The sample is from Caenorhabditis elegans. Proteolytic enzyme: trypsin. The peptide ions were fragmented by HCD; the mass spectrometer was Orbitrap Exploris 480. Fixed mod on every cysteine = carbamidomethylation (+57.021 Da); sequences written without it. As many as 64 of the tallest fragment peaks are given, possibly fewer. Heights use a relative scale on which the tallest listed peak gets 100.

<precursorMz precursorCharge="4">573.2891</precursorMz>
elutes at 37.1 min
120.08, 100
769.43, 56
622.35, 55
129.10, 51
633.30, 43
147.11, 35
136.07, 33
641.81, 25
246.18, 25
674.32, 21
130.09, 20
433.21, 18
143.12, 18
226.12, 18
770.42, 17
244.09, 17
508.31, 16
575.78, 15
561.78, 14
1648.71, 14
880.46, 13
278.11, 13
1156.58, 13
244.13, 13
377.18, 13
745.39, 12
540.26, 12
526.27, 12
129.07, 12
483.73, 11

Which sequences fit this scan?
DKSTNKYELADQQFNYVVK - 0.99

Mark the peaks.
Imm-F (120.08), y1-H2O (129.10), y1-NH3 (130.09), Imm-Y (136.07), y1 (147.11), b2-H2O (226.12), DQ internal (244.09), b2 (244.13), y2 (246.18), NY internal (278.11), b8²⁺ (483.73), y4 (508.31), b9²⁺ (540.26), y9-H2O²⁺ (561.78), b10²⁺ (575.78), y5 (622.35), b11²⁺ (633.30), y6 (769.43), y7-NH3 (880.46)